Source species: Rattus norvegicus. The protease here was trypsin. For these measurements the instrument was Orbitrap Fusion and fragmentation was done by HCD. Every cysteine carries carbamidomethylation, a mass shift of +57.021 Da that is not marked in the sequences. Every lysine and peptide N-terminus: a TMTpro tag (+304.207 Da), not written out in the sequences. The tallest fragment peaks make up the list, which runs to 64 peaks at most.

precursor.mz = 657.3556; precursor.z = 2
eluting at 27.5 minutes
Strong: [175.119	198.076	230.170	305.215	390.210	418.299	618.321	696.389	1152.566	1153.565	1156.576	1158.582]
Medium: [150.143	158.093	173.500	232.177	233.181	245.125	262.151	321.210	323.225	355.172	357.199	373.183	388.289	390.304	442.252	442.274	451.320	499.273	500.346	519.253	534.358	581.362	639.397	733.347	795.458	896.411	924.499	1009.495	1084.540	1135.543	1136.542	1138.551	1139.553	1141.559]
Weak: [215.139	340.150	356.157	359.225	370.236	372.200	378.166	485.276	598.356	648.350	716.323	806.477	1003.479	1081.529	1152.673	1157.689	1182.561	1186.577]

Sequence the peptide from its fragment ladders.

The precursor at m/z 657.3556, charge 2+, has a neutral mass of 1312.697 Da.

For the y series, read from the C-terminus and start from water plus a proton (19.018):
y1 175.119: +156.101 = R
y2 262.151: +87.032 = S
y3 390.210: +128.059 = Q
y4 519.253: +129.043 = E
y5 618.321: +99.068 = V
y6 733.347: +115.026 = D
y7 896.411: +163.064 = Y
What remains between the final y ion and the whole peptide (MH+)? 417.29 = L/I with the terminal +304.21

The b-ion series, read from the N-terminus, with a start of 1.007 (one proton):
b1 418.299: +417.292 = L/I with the terminal +304.21
b2 581.362: +163.063 = Y
b3 696.389: +115.027 = D
b4 795.458: +99.069 = V
b5 924.499: +129.041 = E
Spacing between the final b ion and MH+ minus water: 371.19 = an open gap

We match the spectrum to IYDVEQSR, calculated mass 1312.695 Da. These steps cannot tell L from I.

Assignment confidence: confident, 99%
Fragment assignments: [(618.321, "y5"), (696.389, "b3"), (175.119, "y1"), (390.210, "y3"), (418.299, "b1"), (305.215, "intact tag"), (896.411, "y7"), (390.304, "a1"), (795.458, "b4"), (924.499, "b5"), (158.093, "y1-NH3"), (245.125, "y2-NH3"), (262.151, "y2"), (373.183, "y3-NH3"), (519.253, "y4"), (733.347, "y6"), (581.362, "b2"), (378.166, "internal-YDV"), (716.323, "y6-NH3"), (372.200, "y3-H2O"), (648.350, "prec-H2O(2+)")]